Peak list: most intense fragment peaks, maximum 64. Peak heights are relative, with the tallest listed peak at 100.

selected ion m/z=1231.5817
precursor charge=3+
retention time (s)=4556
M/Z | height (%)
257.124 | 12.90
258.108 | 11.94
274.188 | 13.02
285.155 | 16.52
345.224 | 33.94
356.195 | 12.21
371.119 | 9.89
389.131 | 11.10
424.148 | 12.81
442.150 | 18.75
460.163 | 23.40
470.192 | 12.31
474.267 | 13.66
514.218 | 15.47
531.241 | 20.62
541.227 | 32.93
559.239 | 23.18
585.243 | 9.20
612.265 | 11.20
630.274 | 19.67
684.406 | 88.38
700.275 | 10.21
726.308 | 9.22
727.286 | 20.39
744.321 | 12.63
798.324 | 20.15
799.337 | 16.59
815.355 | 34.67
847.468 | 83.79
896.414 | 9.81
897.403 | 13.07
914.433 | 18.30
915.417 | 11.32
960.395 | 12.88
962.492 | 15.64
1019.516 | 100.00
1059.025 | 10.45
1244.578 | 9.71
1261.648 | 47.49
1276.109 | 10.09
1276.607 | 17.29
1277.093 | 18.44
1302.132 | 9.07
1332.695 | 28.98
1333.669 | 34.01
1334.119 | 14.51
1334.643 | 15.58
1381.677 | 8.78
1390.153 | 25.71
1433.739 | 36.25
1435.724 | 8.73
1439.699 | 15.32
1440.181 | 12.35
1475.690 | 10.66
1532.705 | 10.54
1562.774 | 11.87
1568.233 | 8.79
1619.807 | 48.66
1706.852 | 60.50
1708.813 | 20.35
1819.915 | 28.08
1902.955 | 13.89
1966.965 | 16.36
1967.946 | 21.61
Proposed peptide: AEGSDVANAVLDGADC[+125.0477]IM[+15.9949]LSGETAK[+114.0429]GDYPLEAVR
Confidence in the match: strong
Taxon: Homo sapiens | Measured neutral mass: 3691.723 Da
Fragment annotation:
257.124,int. ANA
258.108,b3
274.188,y2
285.155,int. VAN
345.224,y3
356.195,int. VANA
389.131,int. EGSD
442.150,b5-H2O
460.163,b5
474.267,y4
531.241,a6
541.227,b6-H2O
559.239,b6
612.265,b7-H2O
630.274,b7
684.406,y6
726.308,b8-H2O
727.286,b8-NH3
744.321,b8
798.324,b9-NH3
815.355,b9
847.468,y7
896.414,b10-H2O
897.403,b10-NH3
914.433,b10
962.492,y8
1019.516,y9
1261.648,y10
1276.109,y22 2+
1276.607,y22 2+ isotope
1332.695,y11
1390.153,y24 2+
1433.739,y12
1439.699,y25 2+
1562.774,y13
1619.807,y14
1706.852,y15
1819.915,y16
1902.955,y17-CH4SO
1966.965,y17

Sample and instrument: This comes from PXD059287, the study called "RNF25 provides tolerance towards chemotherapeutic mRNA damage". The sample analysed here came from Homo sapiens. The study asks how cells tolerate RNA damage caused by the chemotherapeutic nucleoside analogue azacytidine, and identifies RNF25 as a resistance factor and GCN1/GCN2 as mediators of the integrated stress response. Triple-SILAC-labelled HAP1 cells of different genotypes (control AAVS, RNF25, GCN1 or GCN2 knockout) were treated with cytidine or azacytidine for 4 hours. Labels were pooled, and ubiquitylome (diGly) and phosphoproteome enrichments were analysed. The sample: strain: HAP1; material: cells; dose: 5 µM; time: 4 hours; extract: diGly (ubiquitin remnant) peptide enrichment. Digested with trypsin. Acquired on Q Exactive Plus with HCD.